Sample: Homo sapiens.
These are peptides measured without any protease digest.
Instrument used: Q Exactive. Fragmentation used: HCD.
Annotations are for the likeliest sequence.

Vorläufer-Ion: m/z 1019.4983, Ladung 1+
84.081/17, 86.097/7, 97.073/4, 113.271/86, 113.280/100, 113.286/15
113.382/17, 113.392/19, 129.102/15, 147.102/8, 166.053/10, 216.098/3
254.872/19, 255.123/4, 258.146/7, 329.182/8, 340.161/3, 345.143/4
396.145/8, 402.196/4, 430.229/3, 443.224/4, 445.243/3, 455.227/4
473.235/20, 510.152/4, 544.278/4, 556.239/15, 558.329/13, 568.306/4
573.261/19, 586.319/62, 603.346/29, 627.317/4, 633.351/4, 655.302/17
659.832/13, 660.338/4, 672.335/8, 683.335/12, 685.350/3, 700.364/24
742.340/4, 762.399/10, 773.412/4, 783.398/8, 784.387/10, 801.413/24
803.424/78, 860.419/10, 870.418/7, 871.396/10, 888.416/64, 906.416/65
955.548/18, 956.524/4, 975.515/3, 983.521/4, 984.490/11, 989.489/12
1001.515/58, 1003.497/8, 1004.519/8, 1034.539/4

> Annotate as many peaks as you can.
603.346 = y5, 803.424 = y7, 573.261 = b5, 672.335 = b6, 888.416 = b8, 586.319 = y5-17, 556.239 = b5-17, 655.302 = b6-17, 742.340 = b7-17, 86.097 = immonium L/I

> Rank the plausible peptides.
* SEAERVSEL (prob. 99%)
Apparently also in the isolation window: KESGAINTSL, charge 1, m/z 1019.54; its peaks: 258.146 = b2, 402.196 = b4, 473.235 = b5, 700.364 = b7, 762.399 = y8, 801.413 = b8